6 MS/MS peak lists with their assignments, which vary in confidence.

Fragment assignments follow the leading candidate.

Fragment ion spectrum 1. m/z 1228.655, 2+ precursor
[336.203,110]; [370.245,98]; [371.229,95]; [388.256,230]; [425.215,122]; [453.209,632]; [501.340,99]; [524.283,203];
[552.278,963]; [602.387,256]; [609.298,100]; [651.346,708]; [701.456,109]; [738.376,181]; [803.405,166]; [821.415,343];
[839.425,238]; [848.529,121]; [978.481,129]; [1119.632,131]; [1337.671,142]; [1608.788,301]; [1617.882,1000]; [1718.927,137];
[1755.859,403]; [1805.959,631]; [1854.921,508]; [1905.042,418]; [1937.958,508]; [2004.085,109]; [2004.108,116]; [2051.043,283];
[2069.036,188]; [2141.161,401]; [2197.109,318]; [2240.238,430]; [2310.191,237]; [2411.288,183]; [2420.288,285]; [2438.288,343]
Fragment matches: 388.256: y3, 501.340: y4, 602.387: y5, 701.456: y6, 848.529: y7, 1119.632: y10, 1617.882: y14, 1718.927: y15, 1805.959: y16, 1905.042: y17, 2004.108: y18, 2141.161: y19, 2240.238: y20, 453.209: b4, 552.278: b5, 651.346: b6, 738.376: b7, 839.425: b8, 1337.671: b12, 1608.788: b15, 1755.859: b16, 1854.921: b17, 978.481: b18²⁺, 2069.036: b19, 2197.109: b20, 2310.191: b21, 370.245: y3-H2O, 371.229: y3-NH3, 821.415: b8-H2O, 1937.958: b18-H2O, 2051.043: b19-H2O, 425.215: a4, 524.283: a5, 336.203: int VHV
Peptide call: SEVHVVSTPTK(+57.02)DAAEFVTIQLK, probability 60%; else SEVHVVSTPTKD(+57.02)AAEFVTIQLK, probability 10%
Positional isomers that this scan does not fully resolve.
Neutral mass: 2455.295 Da

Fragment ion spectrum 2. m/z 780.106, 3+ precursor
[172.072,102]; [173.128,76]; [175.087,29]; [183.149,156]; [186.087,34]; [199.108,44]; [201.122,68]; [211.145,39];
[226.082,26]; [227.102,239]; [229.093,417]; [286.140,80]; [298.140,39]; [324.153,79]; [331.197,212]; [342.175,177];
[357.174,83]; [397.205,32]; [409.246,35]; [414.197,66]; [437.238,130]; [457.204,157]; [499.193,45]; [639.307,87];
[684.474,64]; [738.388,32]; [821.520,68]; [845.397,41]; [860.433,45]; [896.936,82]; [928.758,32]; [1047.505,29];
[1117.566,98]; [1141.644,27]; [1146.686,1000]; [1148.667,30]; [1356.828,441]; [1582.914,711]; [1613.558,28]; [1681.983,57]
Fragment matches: 684.474: y6, 821.520: y7, 1146.686: y10, 1356.828: y12, 1582.914: y14, 1681.983: y15, 172.072: b2, 229.093: b3, 342.175: b4, 457.204: b5, 639.307: b7-H2O, 738.388: b8-H2O, 173.128: int VT-CO, 183.149: int PI-CO, 199.108: int PE-CO, 201.122: int VT, 211.145: int PI, 227.102: int PE, 286.140: int GLD, 324.153: int PEP, 357.174: int AGLD, 437.238: int PEPI
Peptide call: (+43.01)-GAGLDVTVPEPIPLDHPLLTLK, probability 40%
Neutral mass: 2337.296 Da

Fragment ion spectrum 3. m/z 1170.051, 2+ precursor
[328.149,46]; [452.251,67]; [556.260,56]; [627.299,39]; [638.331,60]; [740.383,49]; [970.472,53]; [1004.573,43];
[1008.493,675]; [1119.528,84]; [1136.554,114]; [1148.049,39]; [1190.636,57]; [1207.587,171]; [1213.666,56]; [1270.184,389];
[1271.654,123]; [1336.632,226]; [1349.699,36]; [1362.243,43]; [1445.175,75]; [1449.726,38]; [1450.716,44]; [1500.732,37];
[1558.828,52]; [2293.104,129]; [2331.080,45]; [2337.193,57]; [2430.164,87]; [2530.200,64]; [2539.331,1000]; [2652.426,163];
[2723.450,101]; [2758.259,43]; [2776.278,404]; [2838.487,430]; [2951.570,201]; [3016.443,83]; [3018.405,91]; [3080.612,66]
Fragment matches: 452.251: y4, 638.331: y5, 1008.493: y8, 1136.554: y9, 1207.587: y10, 1336.632: y11, 1449.726: y12, 1119.528: y9-NH3
Peptide call: SDVTMDLQIEAQPSWWSFAK, probability 90%
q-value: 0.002
Protein match: Vitellogenin (NEMVEDRAFT_v1g205229, A7S177)
Neutral mass: 2338.087 Da

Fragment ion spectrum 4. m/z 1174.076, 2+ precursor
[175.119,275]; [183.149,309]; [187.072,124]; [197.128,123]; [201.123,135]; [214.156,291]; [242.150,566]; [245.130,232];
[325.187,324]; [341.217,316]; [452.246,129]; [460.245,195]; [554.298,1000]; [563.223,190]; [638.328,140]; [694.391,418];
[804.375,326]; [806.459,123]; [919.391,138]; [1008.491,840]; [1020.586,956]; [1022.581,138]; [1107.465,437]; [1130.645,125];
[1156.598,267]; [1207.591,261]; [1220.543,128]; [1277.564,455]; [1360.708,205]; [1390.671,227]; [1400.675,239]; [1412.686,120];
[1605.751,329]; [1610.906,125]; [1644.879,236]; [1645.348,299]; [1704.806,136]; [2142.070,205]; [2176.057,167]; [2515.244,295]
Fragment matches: 563.223: y5, 804.375: y7, 919.391: y8, 1107.465: y10, 1220.543: y11, 1277.564: y12, 1390.671: y13, 1605.751: y15, 1704.806: y16, 341.217: int LGLG
Peptide call: GLPIN(+0.98)FVSQLGLGMDIQGDDEK, probability 85%
Protein match: Bifunctional lysine-specific demethylase and histidyl-hydroxylase (NEMVEDRAFT_v1g216486, A7SRW4)
Neutral mass: 2346.137 Da

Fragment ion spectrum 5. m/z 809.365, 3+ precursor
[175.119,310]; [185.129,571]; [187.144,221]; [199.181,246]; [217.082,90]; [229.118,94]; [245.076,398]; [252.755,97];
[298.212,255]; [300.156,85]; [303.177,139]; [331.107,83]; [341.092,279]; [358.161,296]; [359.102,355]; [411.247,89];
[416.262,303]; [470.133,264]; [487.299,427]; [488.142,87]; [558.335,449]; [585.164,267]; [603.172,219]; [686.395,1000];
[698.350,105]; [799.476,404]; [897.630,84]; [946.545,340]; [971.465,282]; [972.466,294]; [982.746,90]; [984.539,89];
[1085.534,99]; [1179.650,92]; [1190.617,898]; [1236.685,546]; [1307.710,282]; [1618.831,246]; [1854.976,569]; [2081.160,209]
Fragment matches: 175.119: y1, 303.177: y2, 416.262: y3, 487.299: y4, 558.335: y5, 686.395: y6, 799.476: y7, 946.545: y8, 1190.617: y10, 359.102: b3, 488.142: b4, 603.172: b5, 341.092: b3-H2O, 470.133: b4-H2O, 585.164: b5-H2O, 331.107: a3, 185.129: int AL, 217.082: int ED-CO, 229.118: int ID, 245.076: int ED, 358.161: int DEL
Peptide call: C(+57.02)N(-17.03)TEDYDELIDEFIQAALQR, probability 75%
Neutral mass: 2425.073 Da

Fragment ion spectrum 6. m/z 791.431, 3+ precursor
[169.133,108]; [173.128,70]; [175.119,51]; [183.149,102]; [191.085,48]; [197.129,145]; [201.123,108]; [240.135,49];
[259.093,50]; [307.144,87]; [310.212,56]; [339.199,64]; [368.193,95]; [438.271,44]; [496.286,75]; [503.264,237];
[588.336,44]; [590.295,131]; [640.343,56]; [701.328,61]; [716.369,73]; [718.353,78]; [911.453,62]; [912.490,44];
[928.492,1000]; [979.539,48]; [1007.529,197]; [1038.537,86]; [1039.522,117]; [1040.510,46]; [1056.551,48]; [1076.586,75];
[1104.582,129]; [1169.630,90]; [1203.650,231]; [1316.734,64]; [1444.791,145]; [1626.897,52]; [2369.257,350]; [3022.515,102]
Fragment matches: 307.144: y2, 503.264: y4, 590.295: y5, 718.353: y6, 928.492: y8, 1056.551: y9, 1169.630: y10, 640.343: b5, 1007.529: b10, 1104.582: b11, 1203.650: b12, 1316.734: b13, 1444.791: b14, 701.328: y6-NH3, 1038.537: y9-H2O, 1039.522: y9-NH3, 979.539: a10, 1076.586: a11, 169.133: int VP-CO, 197.129: int VP, 310.212: int PVI, 368.193: int PGGGV, 438.271: int PVIQ
Peptide call: YKGYKPGGGVPVIQPIQSPVC(+57.02)K, probability 40%
Neutral mass: 2371.271 Da

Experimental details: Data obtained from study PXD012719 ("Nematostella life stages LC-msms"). The sample under study is from Nematostella vectensis. Peptides were produced with trypsin as the protease. Spectra from Q Exactive. Fragments with a clear isotope pattern were recalculated as singly charged ions.